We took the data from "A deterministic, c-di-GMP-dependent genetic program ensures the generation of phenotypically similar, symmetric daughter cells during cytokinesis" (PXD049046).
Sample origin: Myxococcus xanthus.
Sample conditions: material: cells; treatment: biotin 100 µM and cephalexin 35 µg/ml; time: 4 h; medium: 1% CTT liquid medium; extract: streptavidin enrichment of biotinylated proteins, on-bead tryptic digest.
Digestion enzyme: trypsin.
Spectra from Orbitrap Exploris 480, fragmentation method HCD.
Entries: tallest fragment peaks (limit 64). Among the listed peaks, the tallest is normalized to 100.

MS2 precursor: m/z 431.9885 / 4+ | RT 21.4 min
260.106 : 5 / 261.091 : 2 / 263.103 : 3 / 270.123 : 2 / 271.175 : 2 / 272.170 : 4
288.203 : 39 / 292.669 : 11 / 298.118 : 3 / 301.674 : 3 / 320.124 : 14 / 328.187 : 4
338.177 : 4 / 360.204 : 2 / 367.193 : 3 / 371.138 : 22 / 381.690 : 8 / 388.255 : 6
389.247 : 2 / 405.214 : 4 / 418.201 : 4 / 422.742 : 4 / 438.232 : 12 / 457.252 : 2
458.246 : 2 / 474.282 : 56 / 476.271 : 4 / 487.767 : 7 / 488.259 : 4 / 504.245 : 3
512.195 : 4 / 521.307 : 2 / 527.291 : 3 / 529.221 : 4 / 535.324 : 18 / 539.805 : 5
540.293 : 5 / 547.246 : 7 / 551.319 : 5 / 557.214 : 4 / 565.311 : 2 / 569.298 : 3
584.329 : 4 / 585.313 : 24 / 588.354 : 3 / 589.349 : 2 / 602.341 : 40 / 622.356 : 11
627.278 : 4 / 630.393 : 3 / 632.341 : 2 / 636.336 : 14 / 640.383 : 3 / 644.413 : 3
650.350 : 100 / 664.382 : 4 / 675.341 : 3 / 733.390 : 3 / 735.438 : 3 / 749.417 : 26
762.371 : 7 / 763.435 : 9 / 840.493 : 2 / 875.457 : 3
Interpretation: FKAQIYVLSKEEGGR, probability 0.90
Modifications: none | Theoretical neutral mass: 1723.9257 Da | Error: -0.5 ppm | Matched intensity: 11% | Cleavages seen: 7 of 14 | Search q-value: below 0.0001 | Residues whose order the peaks leave open: F1-I5, E12-R15
Identified fragments:
338.177 → y6++
381.690 → y7++
418.201 → y4
438.232 → y8++
457.252 → b4-H2O
487.767 → y9++
547.246 → y5
569.298 → y10++
588.354 → b5
675.341 → y6
762.371 → y7
875.457 → y8